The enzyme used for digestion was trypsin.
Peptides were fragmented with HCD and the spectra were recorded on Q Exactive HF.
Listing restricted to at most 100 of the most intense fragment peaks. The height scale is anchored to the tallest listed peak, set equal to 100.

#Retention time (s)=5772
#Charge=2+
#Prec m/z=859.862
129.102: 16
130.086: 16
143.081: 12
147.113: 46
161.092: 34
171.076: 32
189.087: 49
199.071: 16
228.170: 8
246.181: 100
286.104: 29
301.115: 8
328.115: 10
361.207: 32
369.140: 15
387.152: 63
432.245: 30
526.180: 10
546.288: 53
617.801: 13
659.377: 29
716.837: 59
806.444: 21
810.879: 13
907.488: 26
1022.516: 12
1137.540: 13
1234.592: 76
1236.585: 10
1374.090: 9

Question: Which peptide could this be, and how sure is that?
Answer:
#1 STDT[Phospho]PDDTFLNADVK	90%
#2 ST[Phospho]DTPDDTFLNADVK	5%

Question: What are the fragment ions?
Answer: y2 (246.181), y11 (1234.592), b4-H3PO4 (387.152), y13-H3PO4++ (716.837), y5 (546.288), b2 (189.087), y1 (147.113), a2 (161.092), y3 (361.207), b2-H2O (171.076), y4 (432.245), y6 (659.377), b3-H2O (286.104), y8 (907.488), y7 (806.444), y1-H2O (129.102), y1-NH3 (130.086), prec-H3PO4++ (810.879), y10 (1137.540), y11++ (617.801), y9 (1022.516), PDD internal (328.115), y2-H2O (228.170), NAD internal (301.115)

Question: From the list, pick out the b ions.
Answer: b2.

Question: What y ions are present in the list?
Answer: y1, y2, y3, y4, y5, y6, y7, y8, y9, y10 and y11.